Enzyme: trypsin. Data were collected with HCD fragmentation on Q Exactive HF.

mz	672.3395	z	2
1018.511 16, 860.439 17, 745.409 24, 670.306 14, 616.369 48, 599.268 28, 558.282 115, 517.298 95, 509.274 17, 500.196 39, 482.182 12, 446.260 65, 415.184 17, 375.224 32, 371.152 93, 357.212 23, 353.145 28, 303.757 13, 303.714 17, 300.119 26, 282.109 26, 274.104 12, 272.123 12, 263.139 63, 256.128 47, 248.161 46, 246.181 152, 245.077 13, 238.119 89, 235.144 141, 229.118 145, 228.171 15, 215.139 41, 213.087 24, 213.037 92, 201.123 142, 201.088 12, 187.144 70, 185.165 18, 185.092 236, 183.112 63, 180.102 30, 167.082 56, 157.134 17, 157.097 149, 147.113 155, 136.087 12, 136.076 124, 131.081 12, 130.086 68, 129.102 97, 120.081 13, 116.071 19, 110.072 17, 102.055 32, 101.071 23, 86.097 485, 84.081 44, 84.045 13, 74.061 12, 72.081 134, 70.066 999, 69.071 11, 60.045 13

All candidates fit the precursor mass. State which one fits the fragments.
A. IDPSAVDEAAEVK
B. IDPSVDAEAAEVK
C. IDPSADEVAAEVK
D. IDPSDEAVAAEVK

Answer: C

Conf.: 0.99
Labelled peaks: {"y1": 147.11, "y2": 246.18, "y3": 375.22, "y4": 446.26, "y5": 517.30, "y6": 616.37, "y7": 745.41, "y8": 860.44, "y10": 1018.51, "y11++": 558.28, "b2": 229.12, "b6": 599.27, "y1-H2O": 129.10, "y1-NH3": 130.09, "y2-H2O": 228.17, "y3-H2O": 357.21, "a2": 201.12, "internal PS-CO": 157.10, "internal PS-H2O": 167.08, "internal PS": 185.09, "internal AE": 201.09, "internal DP": 213.09, "internal PSA-H2O": 238.12, "internal DE": 245.08, "internal PSA": 256.13, "internal AAE": 272.12, "internal SAD": 274.10, "internal DPS-H2O": 282.11, "internal DPS": 300.12, "internal ADEV": 415.18, "internal PSADE": 500.20, "immonium S": 60.05, "immonium P": 70.07, "immonium V": 72.08, "immonium E-H2O": 84.05, "immonium K-NH3": 84.08, "immonium L/I": 86.10, "immonium E": 102.06}